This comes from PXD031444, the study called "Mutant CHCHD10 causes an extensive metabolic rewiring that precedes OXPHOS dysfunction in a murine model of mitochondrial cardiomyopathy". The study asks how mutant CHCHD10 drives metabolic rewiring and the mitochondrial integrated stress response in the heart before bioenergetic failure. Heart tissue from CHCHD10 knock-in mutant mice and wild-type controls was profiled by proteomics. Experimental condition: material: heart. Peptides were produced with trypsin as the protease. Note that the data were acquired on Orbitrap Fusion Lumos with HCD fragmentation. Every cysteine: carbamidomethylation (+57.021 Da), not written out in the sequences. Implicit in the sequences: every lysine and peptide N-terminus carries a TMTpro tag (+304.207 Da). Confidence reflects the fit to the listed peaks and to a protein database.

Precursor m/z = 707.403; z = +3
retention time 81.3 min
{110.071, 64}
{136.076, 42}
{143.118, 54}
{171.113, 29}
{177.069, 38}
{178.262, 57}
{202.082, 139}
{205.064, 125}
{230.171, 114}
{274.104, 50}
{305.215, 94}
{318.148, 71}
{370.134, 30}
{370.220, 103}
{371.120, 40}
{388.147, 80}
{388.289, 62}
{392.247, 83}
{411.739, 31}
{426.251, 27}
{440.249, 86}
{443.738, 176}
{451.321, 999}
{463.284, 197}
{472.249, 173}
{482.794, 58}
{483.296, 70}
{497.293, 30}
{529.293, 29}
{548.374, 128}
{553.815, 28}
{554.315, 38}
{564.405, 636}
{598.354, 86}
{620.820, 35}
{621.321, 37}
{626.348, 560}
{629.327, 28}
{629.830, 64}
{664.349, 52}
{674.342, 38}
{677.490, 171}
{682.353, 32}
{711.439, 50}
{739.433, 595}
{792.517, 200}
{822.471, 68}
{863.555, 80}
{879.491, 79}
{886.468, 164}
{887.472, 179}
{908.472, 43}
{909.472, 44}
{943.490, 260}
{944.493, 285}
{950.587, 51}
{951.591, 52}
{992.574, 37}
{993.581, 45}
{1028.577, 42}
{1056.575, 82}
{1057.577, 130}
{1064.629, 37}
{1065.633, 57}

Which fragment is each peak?
451.321 y1 +K; 564.405 y2 +L; 677.490 y3 +L; 792.517 y4 +D; 863.555 y5 +A; 950.587 y6 +S; 1064.629 y7 +N; 392.247 b1 +S; 463.284 b2 +A; 626.348 b3 +Y; 739.433 b4 +L; 886.468 b5 +M(+15.99); 943.490 b6 +G; 1056.575 b7 +L; 822.471 b5-CH4SO; 879.491 b6-CH4SO; 992.574 b7-CH4SO; 598.354 a3; 711.439 a4; 1028.577 a7; 143.118 int GL-CO; 171.113 int GL; 177.069 int M(+15.99)G-CO; 202.082 int NS; 205.064 int M(+15.99)G; 274.104 int SAD; 318.148 int LM(+15.99)G; 388.147 int NSAD; 136.076 Imm-Y; 305.215 intact tag; 887.472 b5 M+1; 944.493 b6 M+1; 951.591 y6 M+1; 993.581 b7-CH4SO M+1

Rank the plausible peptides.
- SAYLM(+15.99)GLNSADLLK (confidence 0.99)

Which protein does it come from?
Myosin-6 (Myh6, Q02566), residues 385 to 398; number of other genes with the same peptide: 1.

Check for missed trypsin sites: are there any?
None were missed.

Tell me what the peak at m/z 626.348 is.
At m/z 626.348 the ion is b3, which denotes the first 3 residues (SAY), charge 1+.

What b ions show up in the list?
b1, b2, b3, b4, b5, b6 and b7.